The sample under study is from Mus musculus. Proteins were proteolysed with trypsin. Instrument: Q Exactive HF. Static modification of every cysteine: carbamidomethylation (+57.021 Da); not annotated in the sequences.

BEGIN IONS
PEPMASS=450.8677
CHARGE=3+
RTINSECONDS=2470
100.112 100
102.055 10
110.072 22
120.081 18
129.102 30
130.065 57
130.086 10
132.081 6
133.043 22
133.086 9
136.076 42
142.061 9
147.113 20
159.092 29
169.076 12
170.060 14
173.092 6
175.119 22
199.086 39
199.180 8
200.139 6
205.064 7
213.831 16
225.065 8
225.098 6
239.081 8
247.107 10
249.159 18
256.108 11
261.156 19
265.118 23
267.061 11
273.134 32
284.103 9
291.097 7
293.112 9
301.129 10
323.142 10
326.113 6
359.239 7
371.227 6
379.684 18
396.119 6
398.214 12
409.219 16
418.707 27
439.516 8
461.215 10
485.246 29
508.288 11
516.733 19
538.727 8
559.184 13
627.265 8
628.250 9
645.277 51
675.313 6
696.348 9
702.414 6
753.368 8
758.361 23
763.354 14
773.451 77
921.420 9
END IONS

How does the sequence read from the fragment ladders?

Precursor: m/z 450.8677; charge: 3+; neutral mass: 1349.581 Da.

y ions, from the C-terminus, starting at water plus a proton (19.018):
y1 147.113: +128.095 = K
y2 261.156: +114.043 = N
y3 398.214: +137.058 = H
y4 485.246: +87.032 = S
y5 645.277: +160.031 = C(+57.02)
y6 758.361: +113.084 = L/I
y7 921.420: +163.059 = Y
From the last y ion to the whole peptide (MH+): 429.17 = an open gap

Together the steps give [gap 429.17]YLCSHNK, with each open stretch written as its mass. Each L may be isoleucine.

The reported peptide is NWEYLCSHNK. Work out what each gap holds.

The gap of 429.17 is NWE, calculated 429.165.
Total: 1349.582 Da calculated, 1349.581 Da from the precursor.

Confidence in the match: very strong, 99%
Peaks accounted for: y1+ +K = 147.113, y2+ +N = 261.156, y3+ +H = 398.214, y4+ +S = 485.246, y5+ +C = 645.277, y5++ = 323.142, y6+ +L = 758.361, y6++ = 379.684, y7+ +Y = 921.420, y7++ = 461.215, b2+ +NW = 301.129, y1-H2O+ = 129.102, y1-NH3+ = 130.086, y5-H2O+ = 627.265, y5-NH3+ = 628.250, y8-H2O++ = 516.733, b2-NH3+ = 284.103, a2+ = 273.134, immonium E = 102.055, immonium H = 110.072, immonium C(cam) = 133.043, immonium Y = 136.076, immonium W = 159.092